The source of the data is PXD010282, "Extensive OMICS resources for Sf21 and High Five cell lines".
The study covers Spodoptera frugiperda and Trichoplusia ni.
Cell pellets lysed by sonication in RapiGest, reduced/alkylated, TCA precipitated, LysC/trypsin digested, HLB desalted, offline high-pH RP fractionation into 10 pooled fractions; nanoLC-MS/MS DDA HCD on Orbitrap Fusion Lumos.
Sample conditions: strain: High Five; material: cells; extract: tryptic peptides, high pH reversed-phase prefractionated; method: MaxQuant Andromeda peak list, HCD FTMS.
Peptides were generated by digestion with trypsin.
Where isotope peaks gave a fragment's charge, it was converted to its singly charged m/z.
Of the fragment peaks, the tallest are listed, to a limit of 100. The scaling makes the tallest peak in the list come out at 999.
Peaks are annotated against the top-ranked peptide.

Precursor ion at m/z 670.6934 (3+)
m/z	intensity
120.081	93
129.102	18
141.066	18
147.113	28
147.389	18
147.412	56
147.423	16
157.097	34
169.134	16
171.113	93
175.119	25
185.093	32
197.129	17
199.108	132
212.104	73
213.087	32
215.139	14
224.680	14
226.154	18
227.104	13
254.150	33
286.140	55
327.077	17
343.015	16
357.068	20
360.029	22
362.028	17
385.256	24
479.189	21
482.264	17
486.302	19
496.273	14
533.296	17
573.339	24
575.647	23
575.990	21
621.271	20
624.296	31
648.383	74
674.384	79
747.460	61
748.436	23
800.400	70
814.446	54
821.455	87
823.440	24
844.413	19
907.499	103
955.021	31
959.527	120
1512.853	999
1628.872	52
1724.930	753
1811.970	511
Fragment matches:
  120.081 imm F
  157.097 int PS-CO
  169.134 int PV-CO
  171.113 a2
  175.119 y1
  185.093 int PS
  197.129 int PV
  199.108 b2
  213.087 int PD
  227.104 int EP
  286.140 b3
  385.256 y3
  486.302 y4
  573.339 y5
  575.647 y15+++
  674.384 y6
  814.446 y14++
  821.455 y7
  955.021 y17++
  1512.853 y13
  1724.930 y15
  1811.970 y16
What it could be:
1. TPSPDPIREPVFTSTPLR (99%)
Mods: none
Elemental formula: C90H144N24O28
Intensity explained: 74%
Protein match: Serine/arginine repetitive matrix protein 2 isoform X2 (LOC113494532, A0A7E5VKI5)
Order not shown by the fragments: P6-V11, P16-L17